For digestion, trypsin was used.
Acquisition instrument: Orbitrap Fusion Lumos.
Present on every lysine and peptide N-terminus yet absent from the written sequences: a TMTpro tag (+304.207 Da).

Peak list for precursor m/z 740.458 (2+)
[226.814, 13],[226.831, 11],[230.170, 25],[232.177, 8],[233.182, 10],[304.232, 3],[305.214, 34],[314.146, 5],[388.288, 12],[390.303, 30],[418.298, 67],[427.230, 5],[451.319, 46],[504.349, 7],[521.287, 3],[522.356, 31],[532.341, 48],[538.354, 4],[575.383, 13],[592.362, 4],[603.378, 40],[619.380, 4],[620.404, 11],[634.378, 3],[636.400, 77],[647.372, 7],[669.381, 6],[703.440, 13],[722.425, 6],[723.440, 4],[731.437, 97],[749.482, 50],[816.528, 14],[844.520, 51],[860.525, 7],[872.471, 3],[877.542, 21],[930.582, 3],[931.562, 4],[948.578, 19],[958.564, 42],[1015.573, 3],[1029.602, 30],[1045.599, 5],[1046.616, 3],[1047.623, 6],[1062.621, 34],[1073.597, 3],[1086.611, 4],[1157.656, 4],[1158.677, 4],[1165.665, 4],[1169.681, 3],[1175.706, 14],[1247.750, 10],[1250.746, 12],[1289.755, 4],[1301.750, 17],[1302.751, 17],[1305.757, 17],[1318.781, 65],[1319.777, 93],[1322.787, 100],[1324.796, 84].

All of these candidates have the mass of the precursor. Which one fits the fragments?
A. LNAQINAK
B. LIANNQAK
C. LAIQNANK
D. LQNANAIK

Candidate A. The number of matched b and y ions is 14 for A, 6 for B, 6 for C and 6 for D.

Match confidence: very high
Peaks accounted for: 305.214 intact tag; 314.146 internal NAQ; 390.303 a1; 418.298 b1; 427.230 internal NAQI; 451.319 y1; 504.349 a2; 522.356 y2; 532.341 b2; 575.383 a3; 603.378 b3; 636.400 y3; 703.440 a4; 731.437 b4; 749.482 y4; 816.528 a5; 844.520 b5; 877.542 y5; 948.578 y6; 958.564 b6; 1029.602 b7; 1045.599 y7-NH3; 1062.621 y7